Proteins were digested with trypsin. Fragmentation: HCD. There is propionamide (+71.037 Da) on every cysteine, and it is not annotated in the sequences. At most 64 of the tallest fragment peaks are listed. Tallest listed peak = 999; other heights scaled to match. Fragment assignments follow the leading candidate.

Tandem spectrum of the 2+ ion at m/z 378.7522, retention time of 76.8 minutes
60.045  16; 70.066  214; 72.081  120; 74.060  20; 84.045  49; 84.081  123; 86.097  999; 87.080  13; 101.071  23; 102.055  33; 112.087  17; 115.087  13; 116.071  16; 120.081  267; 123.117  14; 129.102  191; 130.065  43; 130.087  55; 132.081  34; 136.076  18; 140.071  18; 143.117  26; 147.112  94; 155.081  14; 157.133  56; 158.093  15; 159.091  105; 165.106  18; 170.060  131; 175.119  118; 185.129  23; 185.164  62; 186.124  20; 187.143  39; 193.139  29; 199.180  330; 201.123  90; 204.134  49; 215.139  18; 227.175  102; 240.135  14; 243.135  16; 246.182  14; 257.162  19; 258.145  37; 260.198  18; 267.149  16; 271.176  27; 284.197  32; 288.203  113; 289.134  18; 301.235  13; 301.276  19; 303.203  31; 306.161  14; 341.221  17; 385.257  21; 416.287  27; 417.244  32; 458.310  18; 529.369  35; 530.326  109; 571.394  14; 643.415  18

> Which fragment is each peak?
{"y1": 147.112, "y2": 204.134, "y3": 303.203, "y4": 416.287, "y5": 530.326, "y6": 643.415, "b2": 227.175, "b3": 341.221, "y1-H2O": 129.102, "y1-NH3": 130.087, "y2-H2O": 186.124, "a2": 199.180, "immonium V": 72.081, "immonium K-NH3": 84.081, "immonium L/I": 86.097}

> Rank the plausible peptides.
LLNLVGK
Assignment confidence: 99%

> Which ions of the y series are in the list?
y1, y2, y3, y4, y5 and y6.